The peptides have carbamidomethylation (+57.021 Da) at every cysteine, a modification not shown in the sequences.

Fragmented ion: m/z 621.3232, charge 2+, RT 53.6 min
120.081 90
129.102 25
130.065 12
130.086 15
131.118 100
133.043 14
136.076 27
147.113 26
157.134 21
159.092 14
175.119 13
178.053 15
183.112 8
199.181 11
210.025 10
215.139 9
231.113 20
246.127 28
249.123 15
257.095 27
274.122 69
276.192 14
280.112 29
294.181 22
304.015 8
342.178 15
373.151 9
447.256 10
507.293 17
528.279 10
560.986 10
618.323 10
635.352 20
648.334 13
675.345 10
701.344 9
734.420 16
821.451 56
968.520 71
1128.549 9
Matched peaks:
  147.113 y1 +K
  294.181 y2 +F
  507.293 y4 +NV
  635.352 y5 +Q
  734.420 y6 +V
  821.451 y7 +S
  968.520 y8 +F
  1128.549 y9 +C
  274.122 b2 +LC
  129.102 y1-H2O
  130.086 y1-NH3
  618.323 y5-NH3
  246.127 a2
  342.178 internal-VQN
  120.081 imm. F
  133.043 imm. C(cam)
ID: LCFSVQNVFK
Conf.: 0.99
Chemical formula: C57H88N14O15S
Explained intensity: 54%
Bonds covered: 8 of 9
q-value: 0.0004
Order not shown by the fragments: N7-V8

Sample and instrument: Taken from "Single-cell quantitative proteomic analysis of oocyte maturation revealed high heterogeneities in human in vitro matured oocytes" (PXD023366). The origin of the sample is Homo sapiens. Conditions of this sample: material: oocyte (single cell); time: metaphase II; treatment: in vivo maturation. The protease here was trypsin. Peptides were fragmented with HCD and the spectra were recorded on Q Exactive HF.